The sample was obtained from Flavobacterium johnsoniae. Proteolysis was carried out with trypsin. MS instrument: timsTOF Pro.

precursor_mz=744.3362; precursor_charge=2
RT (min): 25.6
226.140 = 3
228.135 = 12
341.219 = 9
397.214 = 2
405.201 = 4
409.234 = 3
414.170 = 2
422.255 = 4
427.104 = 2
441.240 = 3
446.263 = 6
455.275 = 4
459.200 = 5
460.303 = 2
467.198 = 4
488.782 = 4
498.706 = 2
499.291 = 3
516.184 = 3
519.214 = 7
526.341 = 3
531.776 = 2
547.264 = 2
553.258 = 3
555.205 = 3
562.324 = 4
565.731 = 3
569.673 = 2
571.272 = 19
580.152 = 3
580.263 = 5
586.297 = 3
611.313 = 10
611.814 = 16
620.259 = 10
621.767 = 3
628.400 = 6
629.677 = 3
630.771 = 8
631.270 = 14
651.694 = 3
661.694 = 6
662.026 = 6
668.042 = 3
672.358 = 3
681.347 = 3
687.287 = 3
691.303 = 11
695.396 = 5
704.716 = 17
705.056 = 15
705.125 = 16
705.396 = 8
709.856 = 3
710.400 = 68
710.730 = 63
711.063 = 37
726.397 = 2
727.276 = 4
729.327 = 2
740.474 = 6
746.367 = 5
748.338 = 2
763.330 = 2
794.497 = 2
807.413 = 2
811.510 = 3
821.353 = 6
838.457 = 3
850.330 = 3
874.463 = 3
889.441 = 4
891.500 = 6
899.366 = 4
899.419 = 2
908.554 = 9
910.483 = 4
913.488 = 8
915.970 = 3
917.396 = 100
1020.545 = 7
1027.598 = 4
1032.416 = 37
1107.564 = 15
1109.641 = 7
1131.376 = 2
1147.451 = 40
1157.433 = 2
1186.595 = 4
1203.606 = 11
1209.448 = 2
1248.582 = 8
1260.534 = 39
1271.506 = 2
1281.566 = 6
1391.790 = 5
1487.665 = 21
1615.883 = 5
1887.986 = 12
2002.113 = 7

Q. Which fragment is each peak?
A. 228.135 b2 | 341.219 b3 | 459.200 y8++ | 519.214 y4 | 553.258 b5-H2O | 571.272 b5 | 620.259 y5 | 621.767 y11-H2O++ | 630.771 y11++ | 691.303 y6 | 917.396 y8 | 1032.416 y9 | 1147.451 y10 | 1260.534 y11 | 1487.665 prec

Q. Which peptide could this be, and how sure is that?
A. NILDDPEATDNDR
How sure: 99%